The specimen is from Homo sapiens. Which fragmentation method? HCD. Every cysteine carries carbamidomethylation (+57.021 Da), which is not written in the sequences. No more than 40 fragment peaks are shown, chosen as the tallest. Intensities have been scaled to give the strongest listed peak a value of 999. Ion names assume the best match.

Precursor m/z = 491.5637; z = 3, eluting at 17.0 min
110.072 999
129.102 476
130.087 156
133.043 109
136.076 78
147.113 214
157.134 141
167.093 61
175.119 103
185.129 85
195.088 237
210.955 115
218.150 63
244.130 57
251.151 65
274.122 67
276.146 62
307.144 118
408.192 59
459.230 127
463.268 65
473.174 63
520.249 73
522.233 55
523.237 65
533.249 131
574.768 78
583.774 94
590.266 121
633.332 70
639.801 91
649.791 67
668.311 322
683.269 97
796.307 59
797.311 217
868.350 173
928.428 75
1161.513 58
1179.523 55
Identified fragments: y1 at 147.113, y2 at 307.144, y3 at 408.192, y9 at 1179.523, y9^2 at 590.266, y10^2 at 639.801, y11^2 at 668.311, b2 at 195.088, b9^2 at 533.249, b10^2 at 583.774, y1-H2O at 129.102, y1-NH3 at 130.087, y9-H2O at 1161.513, b3-H2O at 276.146, b10-H2O^2 at 574.768, a2 at 167.093, imm(H) at 110.072, imm(C(cam)) at 133.043
Peptide call: HGVTCRPQETCK (0.99)
Mods: only the fixed ones; Mass error: +2.2 ppm; Cleavages seen: 6 of 11; From protein: IgGFc-binding protein (FCGBP, Q9Y6R7); Order not fixed by the main ion series: T4-E9